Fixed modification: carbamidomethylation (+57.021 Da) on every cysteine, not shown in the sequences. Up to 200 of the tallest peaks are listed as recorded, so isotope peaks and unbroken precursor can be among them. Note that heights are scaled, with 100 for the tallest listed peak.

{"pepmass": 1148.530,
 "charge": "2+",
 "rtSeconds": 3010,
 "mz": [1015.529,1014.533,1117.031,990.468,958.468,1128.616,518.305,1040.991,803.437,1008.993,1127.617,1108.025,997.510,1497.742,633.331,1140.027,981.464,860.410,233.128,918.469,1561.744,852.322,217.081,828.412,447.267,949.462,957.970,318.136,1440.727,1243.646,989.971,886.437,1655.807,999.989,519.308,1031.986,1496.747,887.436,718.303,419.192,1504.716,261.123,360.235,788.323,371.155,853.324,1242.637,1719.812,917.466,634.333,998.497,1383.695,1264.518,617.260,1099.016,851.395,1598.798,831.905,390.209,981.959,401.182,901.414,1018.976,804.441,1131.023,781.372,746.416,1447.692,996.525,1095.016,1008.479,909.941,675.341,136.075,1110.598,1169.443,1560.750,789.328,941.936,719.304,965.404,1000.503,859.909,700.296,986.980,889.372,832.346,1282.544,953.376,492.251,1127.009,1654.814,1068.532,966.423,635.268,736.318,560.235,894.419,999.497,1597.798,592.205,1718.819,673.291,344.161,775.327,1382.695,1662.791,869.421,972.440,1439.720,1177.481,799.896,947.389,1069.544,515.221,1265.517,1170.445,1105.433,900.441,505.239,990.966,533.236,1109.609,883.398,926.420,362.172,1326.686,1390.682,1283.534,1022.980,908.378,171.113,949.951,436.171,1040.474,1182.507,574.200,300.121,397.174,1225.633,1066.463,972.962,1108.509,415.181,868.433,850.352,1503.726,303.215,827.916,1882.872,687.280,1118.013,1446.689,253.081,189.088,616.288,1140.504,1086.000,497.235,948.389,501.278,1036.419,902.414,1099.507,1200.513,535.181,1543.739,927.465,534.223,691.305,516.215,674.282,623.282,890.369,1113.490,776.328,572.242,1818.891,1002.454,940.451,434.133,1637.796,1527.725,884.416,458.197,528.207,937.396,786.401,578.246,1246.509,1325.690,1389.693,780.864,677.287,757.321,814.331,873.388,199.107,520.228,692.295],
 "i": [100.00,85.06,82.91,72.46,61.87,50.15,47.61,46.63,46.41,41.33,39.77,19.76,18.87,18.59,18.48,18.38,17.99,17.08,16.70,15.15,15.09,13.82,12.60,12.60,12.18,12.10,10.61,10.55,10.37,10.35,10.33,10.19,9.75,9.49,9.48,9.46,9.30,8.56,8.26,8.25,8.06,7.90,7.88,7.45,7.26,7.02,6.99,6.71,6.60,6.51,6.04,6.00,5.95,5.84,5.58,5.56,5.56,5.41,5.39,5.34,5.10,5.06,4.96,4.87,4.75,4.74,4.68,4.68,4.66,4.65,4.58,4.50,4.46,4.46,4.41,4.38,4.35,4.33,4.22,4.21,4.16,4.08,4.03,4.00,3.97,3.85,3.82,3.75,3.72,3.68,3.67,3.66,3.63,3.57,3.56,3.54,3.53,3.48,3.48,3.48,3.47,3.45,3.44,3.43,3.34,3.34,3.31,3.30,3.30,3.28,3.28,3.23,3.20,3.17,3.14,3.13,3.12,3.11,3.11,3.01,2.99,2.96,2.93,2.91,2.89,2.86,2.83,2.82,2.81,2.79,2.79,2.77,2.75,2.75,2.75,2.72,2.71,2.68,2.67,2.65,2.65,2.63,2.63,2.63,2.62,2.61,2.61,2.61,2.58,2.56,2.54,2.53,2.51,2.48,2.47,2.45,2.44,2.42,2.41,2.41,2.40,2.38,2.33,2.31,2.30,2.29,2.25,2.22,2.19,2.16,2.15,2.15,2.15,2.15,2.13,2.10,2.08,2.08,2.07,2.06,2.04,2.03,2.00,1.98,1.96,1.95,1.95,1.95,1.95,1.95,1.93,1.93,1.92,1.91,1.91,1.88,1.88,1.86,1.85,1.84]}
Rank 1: TDTPYGTGGGM[Oxidation]DLPNGLDASGRK, 0.99
Modifications: oxidation on M11
Elemental formula: C94H150N28O37S
Theoretical neutral mass: 2295.0437 Da
Protein match: Photosystem II 10 kDa polypeptide, chloroplastic (KIW84_010153, A0A9D5BDU1)
Position in protein: 45-67
Neutral mass: 2295.045 Da
Stretches of unproven order: T1-D2, G10-M11, P14-N15, R22-K23
Marked peaks: [(303.215, "y2"), (360.235, "y3"), (447.267, "y4"), (518.305, "y5"), (633.331, "y6"), (746.416, "y7"), (803.437, "y8"), (1014.533, "y10"), (1127.617, "y11"), (1242.637, "y12"), (1446.689, "y14"), (1503.726, "y15"), (1560.750, "y16"), (1718.819, "y18"), (859.909, "y18^2"), (989.971, "y20^2"), (217.081, "b2"), (415.181, "b4"), (578.246, "b5"), (635.268, "b6"), (736.318, "b7"), (850.352, "b9"), (1169.443, "b12"), (501.278, "y5-NH3"), (996.525, "y10-H2O"), (997.510, "y10-NH3"), (1109.609, "y11-H2O"), (1110.598, "y11-NH3"), (1325.690, "y13-CH4SO"), (1382.695, "y14-CH4SO"), (1439.720, "y15-CH4SO"), (1496.747, "y16-CH4SO"), (1597.798, "y17-CH4SO"), (1654.814, "y18-CH4SO"), (827.916, "y18-CH4SO^2"), (851.395, "y18-NH3^2"), (957.970, "y20-CH4SO^2"), (981.464, "y20-NH3^2"), (1031.986, "y21-NH3^2"), (300.121, "b3-H2O"), (397.174, "b4-H2O"), (560.235, "b5-H2O"), (617.260, "b6-H2O"), (718.303, "b7-H2O"), (775.327, "b8-H2O"), (832.346, "b9-H2O"), (889.372, "b10-H2O"), (1264.518, "b13-H2O"), (1066.463, "b22-H2O^2"), (189.088, "a2"), (344.161, "TPY-H2O internal"), (362.172, "TPY internal"), (419.192, "TPYG internal"), (497.235, "PNGLD internal"), (533.236, "PYGTGG internal"), (136.075, "Y immonium"), (519.308, "y5 13C"), (634.333, "y6 13C"), (719.304, "b7-H2O 13C"), (776.328, "b8-H2O 13C"), (804.441, "y8 13C"), (890.369, "b10-H2O 13C"), (981.959, "y20-NH3^2 13C"), (1015.529, "y10 13C"), (1128.616, "y11 13C"), (1170.445, "b12 13C"), (1243.646, "y12 13C"), (1265.517, "b13-H2O 13C"), (1326.686, "y13-CH4SO 13C"), (1598.798, "y17-CH4SO 13C"), (1719.812, "y18 13C")]

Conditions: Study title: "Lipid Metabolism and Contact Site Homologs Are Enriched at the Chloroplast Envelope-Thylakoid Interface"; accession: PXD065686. The sample was sourced from Lathyrus oleraceus. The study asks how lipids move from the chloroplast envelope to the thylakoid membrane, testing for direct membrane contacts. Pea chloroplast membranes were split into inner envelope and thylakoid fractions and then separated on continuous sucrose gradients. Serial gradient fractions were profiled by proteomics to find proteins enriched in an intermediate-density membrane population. Sample conditions: material: chloroplast membrane fraction; extract: sucrose gradient membrane fraction, in-gel tryptic digest. Digestion enzyme: trypsin. The peptides were measured on Orbitrap Eclipse.